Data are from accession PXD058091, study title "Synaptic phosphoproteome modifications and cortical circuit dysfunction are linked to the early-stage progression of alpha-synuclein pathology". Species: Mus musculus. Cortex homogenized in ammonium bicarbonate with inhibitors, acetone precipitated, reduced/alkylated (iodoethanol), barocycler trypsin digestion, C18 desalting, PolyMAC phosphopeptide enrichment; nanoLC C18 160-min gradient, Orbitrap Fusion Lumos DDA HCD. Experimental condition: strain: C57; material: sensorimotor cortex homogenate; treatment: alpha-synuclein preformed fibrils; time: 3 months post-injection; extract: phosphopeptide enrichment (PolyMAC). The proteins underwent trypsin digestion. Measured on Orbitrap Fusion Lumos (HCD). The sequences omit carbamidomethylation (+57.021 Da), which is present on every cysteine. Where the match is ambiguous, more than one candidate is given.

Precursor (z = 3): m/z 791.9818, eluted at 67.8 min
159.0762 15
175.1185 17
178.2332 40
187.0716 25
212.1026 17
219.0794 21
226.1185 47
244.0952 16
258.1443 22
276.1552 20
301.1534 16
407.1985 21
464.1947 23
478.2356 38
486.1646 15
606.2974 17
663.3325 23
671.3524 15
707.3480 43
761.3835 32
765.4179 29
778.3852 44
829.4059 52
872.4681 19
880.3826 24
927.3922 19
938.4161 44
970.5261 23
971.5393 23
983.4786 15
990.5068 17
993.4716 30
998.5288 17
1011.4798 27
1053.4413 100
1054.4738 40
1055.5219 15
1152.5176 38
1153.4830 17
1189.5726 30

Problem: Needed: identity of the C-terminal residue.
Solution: K = lysine.

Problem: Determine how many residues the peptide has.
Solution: Residue count: 21.

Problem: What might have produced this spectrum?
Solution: ADMSEDMQQDAVDCATQAMEK
Probability correct: 99%
Alternative assignments: -

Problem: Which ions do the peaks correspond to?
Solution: 159.0762 a2; 187.0716 b2; 258.1443 y2-H2O; 276.1552 y2; 301.1534 internal ATQ; 407.1985 y3; 478.2356 y4; 606.2974 y5; 707.3480 y6; 778.3852 y7; 938.4161 y8; 1053.4413 y9; 1152.5176 y10

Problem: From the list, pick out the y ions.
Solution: y2, y3, y4, y5, y6, y7, y8, y9 and y10.

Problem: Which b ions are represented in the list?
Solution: b2.

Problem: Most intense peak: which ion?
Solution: Peak at m/z 1053.4413, assigned y9: the last 9 residues (DCATQAMEK), charge 1+.

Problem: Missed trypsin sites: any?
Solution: None were missed.